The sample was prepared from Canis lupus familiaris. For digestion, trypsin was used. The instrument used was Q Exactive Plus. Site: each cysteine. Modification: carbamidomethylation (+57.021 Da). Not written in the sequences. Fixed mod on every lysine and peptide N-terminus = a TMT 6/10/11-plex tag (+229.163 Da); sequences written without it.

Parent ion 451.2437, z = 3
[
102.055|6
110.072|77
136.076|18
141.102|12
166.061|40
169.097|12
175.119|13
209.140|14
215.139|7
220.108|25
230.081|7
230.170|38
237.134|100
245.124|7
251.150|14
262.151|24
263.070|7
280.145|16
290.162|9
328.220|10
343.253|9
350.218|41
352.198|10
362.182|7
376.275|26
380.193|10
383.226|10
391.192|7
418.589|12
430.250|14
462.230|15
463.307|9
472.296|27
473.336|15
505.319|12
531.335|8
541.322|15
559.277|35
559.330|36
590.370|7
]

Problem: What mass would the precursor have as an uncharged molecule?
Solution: Taking the proton mass 1.00728 off the m/z and then multiplying by 3 gives 1350.709 Da.

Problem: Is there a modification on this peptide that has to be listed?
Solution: No reportable modification.

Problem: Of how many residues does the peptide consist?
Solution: Its length is 10 residues.

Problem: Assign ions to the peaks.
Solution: y1 +R (175.119) | y2 +S (262.151) | y3 +E (391.192) | y4 +A (462.230) | y5 +P (559.277) | y5++ (280.145) | b1 +L (343.253) | b2 +E (472.296) | b3 +S (559.330) | y2-NH3 (245.124) | b3-H2O (541.322) | a3 (531.335) | imm. E (102.055) | imm. H (110.072) | intact tag (230.170)

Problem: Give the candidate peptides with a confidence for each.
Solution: LESPHPAESR (prob. 99%)

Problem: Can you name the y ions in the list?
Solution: y1, y2, y3, y4 and y5.

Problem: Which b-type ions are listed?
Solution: b1, b2 and b3.